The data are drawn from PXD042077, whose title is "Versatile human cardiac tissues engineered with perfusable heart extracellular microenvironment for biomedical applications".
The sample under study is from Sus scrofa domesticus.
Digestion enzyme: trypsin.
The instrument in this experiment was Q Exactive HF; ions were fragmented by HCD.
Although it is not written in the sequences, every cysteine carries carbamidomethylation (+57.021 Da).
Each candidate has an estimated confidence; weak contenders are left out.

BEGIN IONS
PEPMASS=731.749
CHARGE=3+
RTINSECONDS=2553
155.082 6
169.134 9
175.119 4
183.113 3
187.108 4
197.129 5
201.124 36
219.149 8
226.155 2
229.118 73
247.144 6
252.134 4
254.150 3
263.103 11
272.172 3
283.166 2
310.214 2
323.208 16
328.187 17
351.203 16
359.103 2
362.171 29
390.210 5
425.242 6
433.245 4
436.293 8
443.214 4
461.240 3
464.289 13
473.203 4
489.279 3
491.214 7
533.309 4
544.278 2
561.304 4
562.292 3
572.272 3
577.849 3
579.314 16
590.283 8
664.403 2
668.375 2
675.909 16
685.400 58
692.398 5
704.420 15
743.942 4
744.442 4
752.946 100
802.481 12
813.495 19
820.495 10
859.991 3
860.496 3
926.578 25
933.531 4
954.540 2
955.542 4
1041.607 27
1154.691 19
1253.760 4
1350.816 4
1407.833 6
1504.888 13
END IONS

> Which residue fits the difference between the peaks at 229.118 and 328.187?
Delta = 99.069; match: valine (V) (residue mass 99.068).

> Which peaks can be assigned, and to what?
175.12	y1
390.21	y3
489.28	y4
685.40	y6
813.50	y7
926.58	y8
1041.61	y9
1154.69	y10
577.85	y10^2+
1253.76	y11
1350.82	y12
675.91	y12^2+
1407.83	y13
704.42	y13^2+
1504.89	y14
752.95	y14^2+
802.48	y15^2+
859.99	y16^2+
933.53	y17^2+
229.12	b2
328.19	b3
590.28	b5
668.38	y6-NH3
743.94	y14-H2O^2+
572.27	b5-H2O
201.12	a2
155.08	internal-PG
169.13	internal-VP-CO
197.13	internal-VP
219.15	internal-VF-CO
226.16	internal-KP
247.14	internal-VF
252.13	internal-PGP
254.15	internal-VPG
263.10	internal-FD
310.21	internal-PVL
351.20	internal-VPGP
362.17	internal-VFD
425.24	internal-PVLD
461.24	internal-VFDV
464.29	internal-PGPVL
491.21	internal-EVFD
579.31	internal-PGPVLD
744.44	y14-H2O^2+ 13C
860.50	y16^2+ 13C

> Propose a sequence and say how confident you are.
VEVFDVPGPVLDLKPVVTNR
Match confidence: 99%